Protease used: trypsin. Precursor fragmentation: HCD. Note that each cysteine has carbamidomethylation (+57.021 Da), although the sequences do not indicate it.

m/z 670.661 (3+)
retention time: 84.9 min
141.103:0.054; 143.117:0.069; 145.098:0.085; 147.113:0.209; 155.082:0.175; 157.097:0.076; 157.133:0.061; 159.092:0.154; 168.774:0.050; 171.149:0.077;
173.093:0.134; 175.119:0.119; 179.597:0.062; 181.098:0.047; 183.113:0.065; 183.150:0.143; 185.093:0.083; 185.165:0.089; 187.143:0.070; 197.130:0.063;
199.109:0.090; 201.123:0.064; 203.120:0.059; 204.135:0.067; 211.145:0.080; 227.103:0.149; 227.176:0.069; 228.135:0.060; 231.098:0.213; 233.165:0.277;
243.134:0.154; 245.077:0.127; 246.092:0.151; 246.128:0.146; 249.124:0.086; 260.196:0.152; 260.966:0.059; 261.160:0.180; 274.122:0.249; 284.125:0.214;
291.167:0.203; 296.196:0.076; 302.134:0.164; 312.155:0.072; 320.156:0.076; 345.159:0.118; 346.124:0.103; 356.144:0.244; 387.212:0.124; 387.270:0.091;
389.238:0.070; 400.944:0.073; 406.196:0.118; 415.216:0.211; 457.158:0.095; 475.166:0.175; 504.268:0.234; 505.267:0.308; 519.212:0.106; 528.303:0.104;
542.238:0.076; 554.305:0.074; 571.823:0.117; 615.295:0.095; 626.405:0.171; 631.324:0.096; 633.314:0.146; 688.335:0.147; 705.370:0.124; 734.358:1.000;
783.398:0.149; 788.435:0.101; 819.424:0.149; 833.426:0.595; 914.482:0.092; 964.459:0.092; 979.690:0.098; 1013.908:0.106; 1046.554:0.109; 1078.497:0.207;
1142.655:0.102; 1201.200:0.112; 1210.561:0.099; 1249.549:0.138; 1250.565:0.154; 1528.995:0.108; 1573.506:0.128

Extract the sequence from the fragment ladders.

Neutral mass 2008.961 Da (precursor m/z 670.661, 3+).

Take water plus a proton (19.018) as the start and read the y series from the C-terminus:
y1 147.113: +128.095 = K
y2 260.196: +113.083 = L/I
y3 389.238: +129.042 = E
y4 504.268: +115.030 = D
y5 633.314: +129.046 = E
y6 734.358: +101.044 = T
y7 833.426: +99.068 = V
y8 964.459: +131.033 = M
y9 1078.497: +114.038 = N
Step from the last y ion to MH+: 931.47 = a stretch that the mass alone does not identify

b-ion series, N-terminus onward, starting at 1.007 (a proton):
b2 173.093: +172.086 = a gap that may be A + T (this step gives no order)
b3 302.134: +129.041 = E
b4 415.216: +113.082 = L/I
b5 528.303: +113.087 = L/I
b6 688.335: +160.032 = C(+57.02)

Joining the ladders at b 688.335 and y 1078.497: 244.14 = a gap that may be L/I + M (this step gives no order)

These steps get as far as {172.086}ELLC{244.14}NMVTEDELK, leaving the gaps open. Mass does not tell L from I, so L stands for either.

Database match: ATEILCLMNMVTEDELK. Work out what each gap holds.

- AT: calculated 172.085, observed 172.086
- LM: calculated 244.125, observed 244.14
Total: 2008.952 Da calculated, 2008.961 Da from the precursor.

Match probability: 0.99
Peak assignments: 145.098 is a2, 147.113 is y1, 155.082 is b2-H2O, 173.093 is b2, 260.196 is y2, 284.125 is b3-H2O, 302.134 is b3, 345.159 is int. NMV, 346.124 is int. TED, 389.238 is y3, 415.216 is b4, 475.166 is int. TEDE, 504.268 is y4, 528.303 is b5, 615.295 is y5-H2O, 633.314 is y5, 688.335 is b6, 734.358 is y6, 783.398 is b7-H2O, 833.426 is y7, 964.459 is y8, 1078.497 is y9